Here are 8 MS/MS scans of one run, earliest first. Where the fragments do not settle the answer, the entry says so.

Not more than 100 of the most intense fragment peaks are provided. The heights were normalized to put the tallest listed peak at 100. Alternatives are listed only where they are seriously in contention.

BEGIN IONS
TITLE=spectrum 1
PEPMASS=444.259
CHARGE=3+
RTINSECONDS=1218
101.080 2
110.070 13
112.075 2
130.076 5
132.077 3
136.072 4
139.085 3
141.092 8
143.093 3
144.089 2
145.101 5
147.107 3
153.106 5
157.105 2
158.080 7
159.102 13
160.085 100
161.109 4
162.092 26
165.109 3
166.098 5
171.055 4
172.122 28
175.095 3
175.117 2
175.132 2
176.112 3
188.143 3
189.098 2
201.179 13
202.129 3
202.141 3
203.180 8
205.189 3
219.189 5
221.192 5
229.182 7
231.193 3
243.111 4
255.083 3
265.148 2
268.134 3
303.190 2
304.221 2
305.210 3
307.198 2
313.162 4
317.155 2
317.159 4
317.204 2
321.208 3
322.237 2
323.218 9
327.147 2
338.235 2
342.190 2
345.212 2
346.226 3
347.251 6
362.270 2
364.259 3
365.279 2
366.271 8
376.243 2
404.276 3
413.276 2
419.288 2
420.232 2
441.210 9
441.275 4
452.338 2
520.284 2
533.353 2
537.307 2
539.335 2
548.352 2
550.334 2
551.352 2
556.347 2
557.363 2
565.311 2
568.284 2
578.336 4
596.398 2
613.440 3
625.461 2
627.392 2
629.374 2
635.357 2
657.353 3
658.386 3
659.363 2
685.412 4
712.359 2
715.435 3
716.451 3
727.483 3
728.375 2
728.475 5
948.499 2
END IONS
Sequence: no peptide assigned

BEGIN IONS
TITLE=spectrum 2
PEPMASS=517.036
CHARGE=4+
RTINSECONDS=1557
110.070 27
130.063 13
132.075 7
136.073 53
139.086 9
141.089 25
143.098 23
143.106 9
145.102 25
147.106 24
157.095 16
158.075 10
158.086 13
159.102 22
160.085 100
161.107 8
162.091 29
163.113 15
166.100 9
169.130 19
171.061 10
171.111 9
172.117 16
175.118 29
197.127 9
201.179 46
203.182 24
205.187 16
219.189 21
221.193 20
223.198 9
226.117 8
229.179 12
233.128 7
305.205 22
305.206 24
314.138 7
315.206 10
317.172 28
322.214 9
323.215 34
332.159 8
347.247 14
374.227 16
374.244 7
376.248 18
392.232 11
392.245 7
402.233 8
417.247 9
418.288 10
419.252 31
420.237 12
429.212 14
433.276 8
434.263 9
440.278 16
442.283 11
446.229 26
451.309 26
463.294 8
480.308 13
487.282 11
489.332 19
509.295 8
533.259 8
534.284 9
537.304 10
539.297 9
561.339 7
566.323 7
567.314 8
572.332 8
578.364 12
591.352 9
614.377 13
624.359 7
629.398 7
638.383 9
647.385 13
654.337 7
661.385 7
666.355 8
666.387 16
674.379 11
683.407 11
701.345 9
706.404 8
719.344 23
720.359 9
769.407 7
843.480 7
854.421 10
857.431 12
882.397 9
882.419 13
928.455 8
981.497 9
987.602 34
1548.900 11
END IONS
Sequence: (itraq8)-SYK(itraq8)PVYWSPSSR
How sure: 99%
Peak labels: 136.073 imm Y; 175.118 y1; 332.159 y3-NH3; 392.245 b1; 429.212 y4-NH3; 446.229 y4; 533.259 y5; 537.304 b2-H2O; 701.345 y6-H2O; 719.344 y6; 882.419 y7; 981.497 y8; 987.602 b3

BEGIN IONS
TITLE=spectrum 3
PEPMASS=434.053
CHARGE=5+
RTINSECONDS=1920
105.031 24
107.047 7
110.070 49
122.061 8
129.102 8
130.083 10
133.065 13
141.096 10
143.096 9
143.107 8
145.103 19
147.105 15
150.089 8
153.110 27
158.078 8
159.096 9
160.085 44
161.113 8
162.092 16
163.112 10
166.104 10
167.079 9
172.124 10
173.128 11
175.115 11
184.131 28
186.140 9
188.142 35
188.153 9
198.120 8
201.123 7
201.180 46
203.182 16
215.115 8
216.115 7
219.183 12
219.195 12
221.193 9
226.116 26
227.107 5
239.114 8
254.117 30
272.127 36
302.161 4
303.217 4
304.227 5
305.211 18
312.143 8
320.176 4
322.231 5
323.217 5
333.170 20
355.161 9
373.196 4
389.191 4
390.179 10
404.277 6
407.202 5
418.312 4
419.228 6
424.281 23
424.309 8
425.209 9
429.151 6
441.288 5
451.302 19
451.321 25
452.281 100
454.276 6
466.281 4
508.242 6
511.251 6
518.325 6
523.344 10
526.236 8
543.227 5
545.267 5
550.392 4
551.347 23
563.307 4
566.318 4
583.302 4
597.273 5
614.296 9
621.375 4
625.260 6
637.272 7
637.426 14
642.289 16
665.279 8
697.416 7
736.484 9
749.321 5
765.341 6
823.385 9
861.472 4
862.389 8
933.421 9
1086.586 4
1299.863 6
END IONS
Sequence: (itraq8)-FVPQEMGVHTVSVK(itraq8)
How sure: 90%
Peak labels: 110.070 imm H; 305.211 whole tag; 355.161 int. PQE; 424.281 a1; 451.321 y1; 452.281 b1; 523.344 a2; 543.227 int. PQEMG; 550.392 y2; 551.347 b2; 637.426 y3; 642.289 int. PQEMGV; 736.484 y4

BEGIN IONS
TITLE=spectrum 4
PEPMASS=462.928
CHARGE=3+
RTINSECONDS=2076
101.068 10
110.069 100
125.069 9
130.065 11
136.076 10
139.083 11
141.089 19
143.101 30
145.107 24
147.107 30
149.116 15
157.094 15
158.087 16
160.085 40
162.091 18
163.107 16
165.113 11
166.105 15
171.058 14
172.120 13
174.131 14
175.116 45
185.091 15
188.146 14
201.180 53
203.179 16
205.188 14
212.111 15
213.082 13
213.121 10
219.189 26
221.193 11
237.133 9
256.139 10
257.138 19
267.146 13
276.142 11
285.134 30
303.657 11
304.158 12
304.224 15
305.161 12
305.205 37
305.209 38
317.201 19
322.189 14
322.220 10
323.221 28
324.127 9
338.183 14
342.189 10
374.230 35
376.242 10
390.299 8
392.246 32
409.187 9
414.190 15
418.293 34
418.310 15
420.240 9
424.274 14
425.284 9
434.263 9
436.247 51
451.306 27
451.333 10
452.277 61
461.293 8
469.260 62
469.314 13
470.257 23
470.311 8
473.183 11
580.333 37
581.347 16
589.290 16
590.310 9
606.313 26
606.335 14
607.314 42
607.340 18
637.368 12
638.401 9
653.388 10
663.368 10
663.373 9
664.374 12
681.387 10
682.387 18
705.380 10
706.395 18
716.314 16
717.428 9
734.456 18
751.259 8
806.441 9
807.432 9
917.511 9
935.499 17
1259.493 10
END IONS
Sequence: (itraq8)-FQTVHFFR selected as M+1
How sure: 90%
Peak labels: 110.069 imm H; 175.116 y1; 303.657 y4(2+); 304.158 y4(2+) M+1; 305.161 y2-NH3; 322.189 y2; 338.183 int. TVH; 452.277 b1; 469.260 y3; 580.333 b2; 589.290 y4-NH3; 606.313 y4; 606.335 b7(2+); 607.314 y4 M+1; 653.388 a3; 663.373 b3-H2O; 664.374 b3-NH3; 681.387 b3; 682.387 b3 M+1; 705.380 y5; 806.441 y6; 917.511 b5

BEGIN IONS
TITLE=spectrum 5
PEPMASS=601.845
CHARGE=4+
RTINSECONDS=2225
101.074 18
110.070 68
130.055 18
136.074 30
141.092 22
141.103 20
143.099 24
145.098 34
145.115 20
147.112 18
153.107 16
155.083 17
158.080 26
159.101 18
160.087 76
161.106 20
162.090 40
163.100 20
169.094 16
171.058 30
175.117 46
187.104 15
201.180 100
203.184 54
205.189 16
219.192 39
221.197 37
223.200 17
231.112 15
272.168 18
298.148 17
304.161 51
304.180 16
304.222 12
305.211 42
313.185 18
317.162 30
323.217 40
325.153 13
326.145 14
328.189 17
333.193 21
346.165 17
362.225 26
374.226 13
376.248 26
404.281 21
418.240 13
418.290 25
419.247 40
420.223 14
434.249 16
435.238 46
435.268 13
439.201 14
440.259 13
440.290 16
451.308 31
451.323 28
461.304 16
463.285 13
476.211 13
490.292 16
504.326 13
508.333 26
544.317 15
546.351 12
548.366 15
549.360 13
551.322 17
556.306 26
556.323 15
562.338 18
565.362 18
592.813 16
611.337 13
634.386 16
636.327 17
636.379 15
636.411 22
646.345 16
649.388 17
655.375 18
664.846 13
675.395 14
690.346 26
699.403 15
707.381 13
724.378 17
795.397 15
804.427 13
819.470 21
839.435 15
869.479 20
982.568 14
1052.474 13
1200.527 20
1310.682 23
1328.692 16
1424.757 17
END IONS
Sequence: (itraq8)-NHVVDISDSGLITIAGGK(itraq8)
How sure: 99%
Peak labels: 110.070 imm H; 305.211 whole tag; 328.189 b3(2+); 419.247 b1; 435.238 b5(2+); 451.323 y1; 508.333 y2; 556.323 b2; 565.362 y3; 592.813 b8(2+); 636.327 b9(2+); 636.411 y4; 655.375 b3; 664.846 b10(2+); 869.479 b5; 982.568 b6; 1310.682 b10-H2O; 1328.692 b10; 1424.757 b11-NH3

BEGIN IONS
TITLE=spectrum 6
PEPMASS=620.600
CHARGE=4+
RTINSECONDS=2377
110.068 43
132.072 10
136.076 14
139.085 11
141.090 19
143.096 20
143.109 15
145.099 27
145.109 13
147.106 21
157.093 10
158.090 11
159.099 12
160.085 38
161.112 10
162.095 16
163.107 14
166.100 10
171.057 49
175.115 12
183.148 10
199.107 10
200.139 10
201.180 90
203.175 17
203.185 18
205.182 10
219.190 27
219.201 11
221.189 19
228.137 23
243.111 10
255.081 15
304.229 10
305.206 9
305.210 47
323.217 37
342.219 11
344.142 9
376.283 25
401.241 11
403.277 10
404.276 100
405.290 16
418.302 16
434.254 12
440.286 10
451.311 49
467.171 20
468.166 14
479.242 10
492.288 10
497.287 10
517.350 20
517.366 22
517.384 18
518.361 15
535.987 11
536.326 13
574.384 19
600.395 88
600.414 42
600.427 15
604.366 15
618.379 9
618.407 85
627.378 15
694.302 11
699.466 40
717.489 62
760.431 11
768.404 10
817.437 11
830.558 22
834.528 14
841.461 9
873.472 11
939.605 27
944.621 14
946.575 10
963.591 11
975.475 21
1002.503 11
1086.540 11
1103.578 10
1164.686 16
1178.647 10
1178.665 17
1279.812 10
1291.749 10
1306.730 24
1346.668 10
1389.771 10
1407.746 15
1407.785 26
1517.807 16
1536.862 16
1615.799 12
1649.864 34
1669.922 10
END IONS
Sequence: no peptide assigned

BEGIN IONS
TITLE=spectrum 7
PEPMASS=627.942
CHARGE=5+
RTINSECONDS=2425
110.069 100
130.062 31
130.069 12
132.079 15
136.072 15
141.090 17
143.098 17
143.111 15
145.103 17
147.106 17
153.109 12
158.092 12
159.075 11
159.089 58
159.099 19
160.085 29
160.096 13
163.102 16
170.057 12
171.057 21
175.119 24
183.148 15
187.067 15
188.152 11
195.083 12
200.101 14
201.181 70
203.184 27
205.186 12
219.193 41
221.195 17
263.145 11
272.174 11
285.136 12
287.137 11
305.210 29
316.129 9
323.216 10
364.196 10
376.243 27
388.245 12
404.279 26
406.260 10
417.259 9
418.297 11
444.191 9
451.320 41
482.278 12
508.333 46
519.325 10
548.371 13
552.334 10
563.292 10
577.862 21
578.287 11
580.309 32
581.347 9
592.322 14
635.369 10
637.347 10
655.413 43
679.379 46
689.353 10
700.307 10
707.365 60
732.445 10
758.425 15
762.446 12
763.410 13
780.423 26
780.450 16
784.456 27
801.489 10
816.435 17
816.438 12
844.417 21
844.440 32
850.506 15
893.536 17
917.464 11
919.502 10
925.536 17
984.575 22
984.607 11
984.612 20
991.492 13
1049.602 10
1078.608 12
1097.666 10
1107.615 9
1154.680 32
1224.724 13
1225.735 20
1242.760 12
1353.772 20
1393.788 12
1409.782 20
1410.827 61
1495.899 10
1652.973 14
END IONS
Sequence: (itraq8)-AVGRPAQLGAQGLEADAQQWEFGK(itraq8)
How sure: 99%
Peak labels: 159.089 imm W; 305.210 whole tag; 376.243 b1; 451.320 y1; 508.333 y2; 577.862 b9(2+); 655.413 y3; 762.446 b13(2+); 784.456 y4; 984.575 b7; 991.492 y15(2+); 1097.666 b8; 1154.680 b9; 1225.735 b10; 1353.772 b11; 1393.788 b12-NH3; 1410.827 b12

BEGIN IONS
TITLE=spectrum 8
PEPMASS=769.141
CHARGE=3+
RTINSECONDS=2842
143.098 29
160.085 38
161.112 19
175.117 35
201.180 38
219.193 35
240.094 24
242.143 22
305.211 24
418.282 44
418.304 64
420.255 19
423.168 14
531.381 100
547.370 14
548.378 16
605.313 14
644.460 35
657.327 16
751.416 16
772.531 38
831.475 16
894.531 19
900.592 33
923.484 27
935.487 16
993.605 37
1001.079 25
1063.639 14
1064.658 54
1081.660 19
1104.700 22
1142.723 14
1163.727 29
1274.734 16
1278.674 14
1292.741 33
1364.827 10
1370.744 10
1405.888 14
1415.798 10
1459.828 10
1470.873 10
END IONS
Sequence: (itraq8)-LLLQQLEVAVETGK(itraq8)R
How sure: 99%
Peak labels: 175.117 y1; 418.304 b1; 531.381 b2; 644.460 b3; 772.531 b4; 831.475 y12(2+); 894.531 y5; 900.592 b5; 993.605 y6; 1064.658 y7; 1142.723 b7; 1163.727 y8; 1274.734 y9-H2O; 1292.741 y9

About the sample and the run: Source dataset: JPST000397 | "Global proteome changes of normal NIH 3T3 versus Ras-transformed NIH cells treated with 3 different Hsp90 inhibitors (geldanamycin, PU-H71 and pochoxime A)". The sample under study is from Mus musculus. Sample conditions: material: cultured fibroblast cells; time: 24 h treatment; medium: DMEM with 10% fetal bovine serum; mixed in run: normal NIH-3T3 and Ras-transformed NIH-3T3 cells treated with vehicle (DMSO), geldanamycin, PU-H71 or pochoxime A. The proteins were cleaved with trypsin. Data were collected on TripleTOF 5600.